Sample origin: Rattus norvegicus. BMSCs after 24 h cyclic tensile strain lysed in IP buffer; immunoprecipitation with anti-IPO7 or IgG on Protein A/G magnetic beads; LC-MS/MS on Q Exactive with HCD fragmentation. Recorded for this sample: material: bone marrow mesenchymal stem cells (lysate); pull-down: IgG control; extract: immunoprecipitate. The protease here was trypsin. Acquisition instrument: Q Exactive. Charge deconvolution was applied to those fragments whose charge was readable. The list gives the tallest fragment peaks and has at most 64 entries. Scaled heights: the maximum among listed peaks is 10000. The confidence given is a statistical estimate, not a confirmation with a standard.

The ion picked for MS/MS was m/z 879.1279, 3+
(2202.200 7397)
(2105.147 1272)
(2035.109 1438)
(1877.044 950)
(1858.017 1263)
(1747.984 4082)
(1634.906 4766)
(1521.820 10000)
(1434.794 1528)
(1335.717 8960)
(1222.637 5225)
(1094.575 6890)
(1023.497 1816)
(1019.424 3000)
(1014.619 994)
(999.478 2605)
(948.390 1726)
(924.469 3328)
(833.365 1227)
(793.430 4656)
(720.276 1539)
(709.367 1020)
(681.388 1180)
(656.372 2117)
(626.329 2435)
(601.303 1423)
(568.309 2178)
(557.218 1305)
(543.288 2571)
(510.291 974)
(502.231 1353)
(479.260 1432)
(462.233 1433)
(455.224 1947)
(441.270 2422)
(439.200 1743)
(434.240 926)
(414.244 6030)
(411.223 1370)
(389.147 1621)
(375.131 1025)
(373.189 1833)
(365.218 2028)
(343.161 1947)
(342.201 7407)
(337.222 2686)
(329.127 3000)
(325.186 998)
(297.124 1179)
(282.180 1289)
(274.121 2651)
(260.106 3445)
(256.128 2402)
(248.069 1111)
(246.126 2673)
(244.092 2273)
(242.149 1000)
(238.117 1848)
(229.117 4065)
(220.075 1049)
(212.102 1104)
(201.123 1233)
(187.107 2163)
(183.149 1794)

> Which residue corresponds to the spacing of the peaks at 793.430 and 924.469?
The spacing of 131.039 matches methionine (M), whose residue mass is 131.040.

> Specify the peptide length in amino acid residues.
25 residues in total.

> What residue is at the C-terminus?
Residue: arginine (R).

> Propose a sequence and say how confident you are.
VSC[+57.0215]SPASAQLLSVLQGLMHLEPAAR
Certainty: confident

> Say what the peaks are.
414.24 y(4); 543.29 y(5); 656.37 y(6); 793.43 y(7); 924.47 y(8); 1094.58 y(10); 1222.64 y(11); 1335.72 y(12); 1434.79 y(13); 1521.82 y(14); 1634.91 y(15); 1747.98 y(16); 2105.15 y(20); 2202.20 y(21); 187.11 b(2); 1858.02 y(17)-H2O; 329.13 b(3)-H2O; 201.12 internal LS; 220.08 internal SC[+57.0215]-CO; 238.12 internal SPA-H2O; 242.15 internal QL; 248.07 internal SC[+57.0215]; 256.13 internal SPA; 343.16 internal SPAS; 411.22 internal LEPA; 455.22 internal PASAQ; 568.31 internal PASAQL

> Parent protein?
Inverted formin 2 (Inf2, A0ABK0LVR6), residues 307 to 331.

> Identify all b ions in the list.
b2.